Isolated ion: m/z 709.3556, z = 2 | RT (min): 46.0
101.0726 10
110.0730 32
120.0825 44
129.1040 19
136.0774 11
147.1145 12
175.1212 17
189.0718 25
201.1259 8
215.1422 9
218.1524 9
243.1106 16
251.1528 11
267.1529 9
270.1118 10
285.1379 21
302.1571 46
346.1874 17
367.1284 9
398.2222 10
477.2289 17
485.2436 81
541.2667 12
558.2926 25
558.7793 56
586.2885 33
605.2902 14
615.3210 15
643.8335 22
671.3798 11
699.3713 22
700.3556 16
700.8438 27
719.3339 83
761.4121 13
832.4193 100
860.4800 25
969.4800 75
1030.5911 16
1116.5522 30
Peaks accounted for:
175.1212  y1+ +R
346.1874  y3+ +GN
477.2289  y4+ +M
605.2902  y5+ +Q
719.3339  y6+ +N
832.4193  y7+ +L
969.4800  y8+ +H
485.2436  y8++
1116.5522  y9+ +F
558.7793  y9++
615.3210  y10++ +I
643.8335  y11++ +G
189.0718  b2+ +MG
302.1571  b3+ +I
586.2885  b5+ +FH
699.3713  b6+ +L
558.2926  a5+
671.3798  a6+
700.8438  precursor-NH3++
243.1106  internal NQ
251.1528  internal HL
285.1379  internal FH
398.2222  internal IFH
101.0726  Q immonium
110.0730  H immonium
120.0825  F immonium
Peptide call: MGIFHLNQMGNR - very strong
Mods: none
Monoisotopic mass: 1416.6755 Da
Intensity explained: 83%
Bonds covered: 10 of 11
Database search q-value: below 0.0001
Species: Leuconostoc gelidum

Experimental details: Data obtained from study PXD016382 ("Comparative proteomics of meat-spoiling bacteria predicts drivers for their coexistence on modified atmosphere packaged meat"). Proteolysis: trypsin. Setup: Q Exactive HF-X, HCD.